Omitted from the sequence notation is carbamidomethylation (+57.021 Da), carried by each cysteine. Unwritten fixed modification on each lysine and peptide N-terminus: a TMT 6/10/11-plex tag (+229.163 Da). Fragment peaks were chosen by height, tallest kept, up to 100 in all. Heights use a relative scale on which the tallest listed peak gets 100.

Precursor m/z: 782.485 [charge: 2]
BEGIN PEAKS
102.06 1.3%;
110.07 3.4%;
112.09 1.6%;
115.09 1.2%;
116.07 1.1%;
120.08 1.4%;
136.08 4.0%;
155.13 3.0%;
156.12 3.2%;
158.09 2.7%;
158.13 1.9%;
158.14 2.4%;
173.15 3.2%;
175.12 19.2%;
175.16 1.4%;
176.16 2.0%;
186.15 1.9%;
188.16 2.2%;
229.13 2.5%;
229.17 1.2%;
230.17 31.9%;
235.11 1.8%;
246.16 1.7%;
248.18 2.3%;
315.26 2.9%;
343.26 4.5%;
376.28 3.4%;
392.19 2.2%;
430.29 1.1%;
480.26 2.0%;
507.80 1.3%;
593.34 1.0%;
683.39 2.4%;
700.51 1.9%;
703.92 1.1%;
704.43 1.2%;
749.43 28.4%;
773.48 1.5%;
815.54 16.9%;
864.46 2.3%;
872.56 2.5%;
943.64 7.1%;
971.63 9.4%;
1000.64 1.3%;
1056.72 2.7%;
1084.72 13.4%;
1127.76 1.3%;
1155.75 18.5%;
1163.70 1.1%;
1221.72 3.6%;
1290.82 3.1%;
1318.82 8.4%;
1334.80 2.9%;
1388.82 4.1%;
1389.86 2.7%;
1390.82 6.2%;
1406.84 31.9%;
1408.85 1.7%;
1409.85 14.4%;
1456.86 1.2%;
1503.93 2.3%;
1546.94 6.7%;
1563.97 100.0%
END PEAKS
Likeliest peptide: LKDGVLAYAR, very strong
PTMs: only the fixed ones
Theoretical neutral mass: 1562.9550 Da
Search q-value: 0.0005
From protein: Protein RRP5 homolog (PDCD11, Q14690)
Protein positions: 386-395
Protein's organism: Homo sapiens
Neutral mass: 1562.955 Da
Order taken from the database: none
Annotation:
  1563.97 precursor
  230.17 intact tag
  749.43 y(7)
  175.12 y(1)
  1155.75 b(7)
  815.54 b(3)
  1084.72 b(6)
  971.63 b(5)
  1318.82 b(8)
  943.64 a(5)
  343.26 b(1)
  136.08 imm Y
  1221.72 y(9)
  1290.82 a(8)
  315.26 a(1)
  1056.72 a(6)
  1389.86 b(9)
  158.09 y(1)-NH3
  229.13 y(2)-NH3
  872.56 b(4)
  864.46 y(8)
  392.19 y(3)-NH3
  480.26 y(4)
  700.51 b(2)
  246.16 y(2)
  112.09 imm R-NH3
  773.48 precursor-H2O++
  1127.76 a(7)
  593.34 y(5)

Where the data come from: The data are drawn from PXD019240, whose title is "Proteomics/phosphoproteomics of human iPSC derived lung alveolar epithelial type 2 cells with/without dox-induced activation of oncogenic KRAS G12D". Organism(s): Homo sapiens. Sample details: strain: iPSC line with NKX2-1 GFP and SFTPC tdTomato reporters; material: iPSC-derived alveolar epithelial type 2 cells; genotype: doxycycline-inducible KRAS G12D in AAVS1; extract: whole proteome; tmt mix: doxycycline vs vehicle. Protein cleavage by trypsin. Measurements were performed with Q Exactive HF-X as the instrument. Charge deconvolution was applied to those fragments whose charge was readable.